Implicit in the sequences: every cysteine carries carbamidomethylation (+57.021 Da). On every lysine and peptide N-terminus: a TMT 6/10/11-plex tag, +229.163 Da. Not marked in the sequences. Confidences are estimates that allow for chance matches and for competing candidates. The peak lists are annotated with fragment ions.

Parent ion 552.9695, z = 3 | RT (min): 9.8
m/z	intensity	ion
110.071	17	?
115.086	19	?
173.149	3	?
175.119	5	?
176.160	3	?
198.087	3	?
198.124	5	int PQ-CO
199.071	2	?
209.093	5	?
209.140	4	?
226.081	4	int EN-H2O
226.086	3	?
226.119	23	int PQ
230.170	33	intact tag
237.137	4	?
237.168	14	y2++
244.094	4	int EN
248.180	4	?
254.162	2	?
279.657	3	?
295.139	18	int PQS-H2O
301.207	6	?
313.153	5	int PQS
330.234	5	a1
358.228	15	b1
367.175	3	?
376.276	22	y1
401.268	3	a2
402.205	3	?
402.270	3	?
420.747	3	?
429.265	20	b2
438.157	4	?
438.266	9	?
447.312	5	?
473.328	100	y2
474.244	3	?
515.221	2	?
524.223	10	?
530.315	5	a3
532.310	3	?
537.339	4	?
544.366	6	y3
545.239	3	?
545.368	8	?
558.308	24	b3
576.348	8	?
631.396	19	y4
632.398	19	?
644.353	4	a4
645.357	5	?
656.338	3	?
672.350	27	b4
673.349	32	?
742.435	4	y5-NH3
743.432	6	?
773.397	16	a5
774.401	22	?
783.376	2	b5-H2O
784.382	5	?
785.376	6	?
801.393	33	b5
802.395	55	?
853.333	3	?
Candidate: QAENEPQSAPK, probability 99%
Chemical formula: C65[13C]8H119N17[15N]2O24
Error: -1.1 ppm
Intensity explained: 57%
Bonds covered: 9 of 10
Species: Homo sapiens
Precursor neutral mass: 1655.887 Da
Stretches of unproven order: P6-Q7

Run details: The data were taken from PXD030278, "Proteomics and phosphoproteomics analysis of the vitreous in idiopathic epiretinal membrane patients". Species sampled: Homo sapiens. Sample conditions: material: vitreous humor. Digestion: trypsin. Fragment spectra were generated by HCD and measured on Orbitrap Exploris 480.